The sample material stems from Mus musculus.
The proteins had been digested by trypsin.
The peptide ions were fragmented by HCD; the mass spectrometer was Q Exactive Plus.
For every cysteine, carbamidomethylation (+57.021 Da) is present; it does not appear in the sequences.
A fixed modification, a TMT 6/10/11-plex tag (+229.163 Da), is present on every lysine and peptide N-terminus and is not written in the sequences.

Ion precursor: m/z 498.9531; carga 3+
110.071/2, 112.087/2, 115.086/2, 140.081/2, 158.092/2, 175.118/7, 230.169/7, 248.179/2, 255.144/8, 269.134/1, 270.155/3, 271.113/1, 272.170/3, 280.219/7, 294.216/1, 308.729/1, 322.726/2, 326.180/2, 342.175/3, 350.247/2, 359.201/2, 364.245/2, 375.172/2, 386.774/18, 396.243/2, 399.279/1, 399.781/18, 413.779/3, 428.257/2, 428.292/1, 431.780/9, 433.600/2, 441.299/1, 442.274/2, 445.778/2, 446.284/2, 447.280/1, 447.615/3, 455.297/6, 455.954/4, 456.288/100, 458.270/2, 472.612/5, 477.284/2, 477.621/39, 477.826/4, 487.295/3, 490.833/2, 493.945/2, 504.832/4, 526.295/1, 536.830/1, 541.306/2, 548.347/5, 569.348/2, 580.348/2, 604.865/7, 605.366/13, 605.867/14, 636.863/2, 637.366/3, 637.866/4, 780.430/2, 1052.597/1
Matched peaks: y1 at 175.12 | y2 at 272.17 | y3 at 359.20 | y4 at 458.27 | b1²⁺ at 294.22 | b2²⁺ at 322.73 | b3²⁺ at 396.24 | b4²⁺ at 445.78 | y1-NH3 at 158.09 | y2-NH3 at 255.14 | y3-NH3 at 342.18 | y5-CH4SO at 541.31 | precursor-CH4SO³⁺ at 477.62 | imm. R-NH3 at 112.09 | intact tag at 230.17
Hits: {"KGM[Oxidation]VM[Oxidation]VSPR": "90%"}
Modifications: oxidation on M3 and oxidation on M5; Elemental formula: C58[13C]8H117N15[15N]2O17S2; Calculated monoisotopic mass: 1493.8464 Da; Mass error: -6.0 ppm; Intensity explained: 22%; Cleavages seen: 8 of 8; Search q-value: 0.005; Taxon: Mus musculus; Neutral mass: 1493.837 Da; Residues whose order the peaks leave open: none